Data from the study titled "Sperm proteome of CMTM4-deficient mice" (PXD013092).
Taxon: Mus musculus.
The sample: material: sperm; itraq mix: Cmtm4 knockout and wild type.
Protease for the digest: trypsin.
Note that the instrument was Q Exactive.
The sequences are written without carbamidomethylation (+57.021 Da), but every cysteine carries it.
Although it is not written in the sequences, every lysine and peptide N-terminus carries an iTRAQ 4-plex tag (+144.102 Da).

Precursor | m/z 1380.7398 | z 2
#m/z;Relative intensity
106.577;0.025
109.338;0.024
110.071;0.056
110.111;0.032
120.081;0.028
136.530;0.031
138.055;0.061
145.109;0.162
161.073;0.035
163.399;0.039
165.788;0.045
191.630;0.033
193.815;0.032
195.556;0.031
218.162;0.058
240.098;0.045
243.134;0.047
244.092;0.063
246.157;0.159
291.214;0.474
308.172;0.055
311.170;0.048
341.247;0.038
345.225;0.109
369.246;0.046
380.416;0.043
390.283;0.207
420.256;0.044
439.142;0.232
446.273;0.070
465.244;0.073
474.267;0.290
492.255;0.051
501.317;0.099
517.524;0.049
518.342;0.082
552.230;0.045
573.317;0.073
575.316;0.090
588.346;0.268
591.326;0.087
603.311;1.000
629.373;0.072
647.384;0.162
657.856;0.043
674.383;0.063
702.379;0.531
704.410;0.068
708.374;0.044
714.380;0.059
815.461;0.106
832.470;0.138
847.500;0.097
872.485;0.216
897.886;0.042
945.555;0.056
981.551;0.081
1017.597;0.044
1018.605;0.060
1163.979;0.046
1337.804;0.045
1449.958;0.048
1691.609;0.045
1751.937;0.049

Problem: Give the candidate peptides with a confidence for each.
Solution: TVEEVLGHFGVNESTGLSLEQVK (confidence 99%)

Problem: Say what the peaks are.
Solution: [(110.071, "imm. H"), (120.081, "imm. F"), (145.109, "cleaved tag"), (218.162, "a(1)"), (243.134, "internal LE"), (244.092, "internal NE"), (246.157, "b(1)"), (291.214, "y(1)"), (308.172, "internal LGH"), (345.225, "b(2)"), (390.283, "y(2)"), (446.273, "a(3)"), (474.267, "b(3)"), (501.317, "y(3)-NH3"), (518.342, "y(3)"), (575.316, "a(4)"), (603.311, "b(4)"), (629.373, "y(4)-H2O"), (647.384, "y(4)"), (674.383, "a(5)"), (702.379, "b(5)"), (815.461, "b(6)"), (847.500, "y(6)"), (872.485, "b(7)"), (1017.597, "y(8)"), (1751.937, "y(15)")]

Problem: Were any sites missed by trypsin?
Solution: No.

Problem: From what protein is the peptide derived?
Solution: Sarcoplasmic/endoplasmic reticulum calcium ATPase 2 (Atp2a2, O55143), residues 8 to 30.

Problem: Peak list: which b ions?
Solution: b1, b2, b3, b4, b5, b6 and b7.